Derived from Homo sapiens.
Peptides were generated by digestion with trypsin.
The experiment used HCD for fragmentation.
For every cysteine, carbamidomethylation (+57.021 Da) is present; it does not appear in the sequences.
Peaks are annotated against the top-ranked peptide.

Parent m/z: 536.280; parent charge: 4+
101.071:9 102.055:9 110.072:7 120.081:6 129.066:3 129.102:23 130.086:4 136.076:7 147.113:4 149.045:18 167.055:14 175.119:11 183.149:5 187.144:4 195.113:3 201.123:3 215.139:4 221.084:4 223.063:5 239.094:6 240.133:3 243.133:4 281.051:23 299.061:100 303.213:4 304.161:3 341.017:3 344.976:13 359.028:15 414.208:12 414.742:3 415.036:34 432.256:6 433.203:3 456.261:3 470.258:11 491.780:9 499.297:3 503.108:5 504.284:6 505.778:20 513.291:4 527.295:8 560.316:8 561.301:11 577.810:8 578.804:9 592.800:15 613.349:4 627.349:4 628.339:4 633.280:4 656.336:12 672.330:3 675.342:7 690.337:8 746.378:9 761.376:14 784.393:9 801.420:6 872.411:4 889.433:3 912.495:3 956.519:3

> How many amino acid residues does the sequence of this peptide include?
17 amino acid residues.

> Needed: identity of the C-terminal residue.
Lysine, symbol K.

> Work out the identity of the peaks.
imm Q (101.071); imm E (102.055); y1-H2O (129.102); y1-NH3 (130.086); y1 (147.113); y2 (303.213); b3 (414.208); y3 (432.256); int. LEVQ (470.258); a4 (499.297); b8-H2O++ (504.284); b8++ (513.291); b4 (527.295); y4 (561.301); b9++ (577.810); b10++ (627.349); a5 (628.339); b5 (656.336); y5-H2O (672.330); y5 (690.337); y6 (761.376); b6 (784.393); y7-NH3 (872.411); y7 (889.433); b7 (912.495)

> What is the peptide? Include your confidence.
RQEIEQKLEVQAEEERK [90%]

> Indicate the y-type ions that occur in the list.
y1, y2, y3, y4, y5, y6 and y7.

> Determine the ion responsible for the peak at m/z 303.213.
Assignment for m/z 303.213: y2, i.e. the last 2 residues (RK), charge 1+.

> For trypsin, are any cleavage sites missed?
The count is 3, after R1, K7 and R16.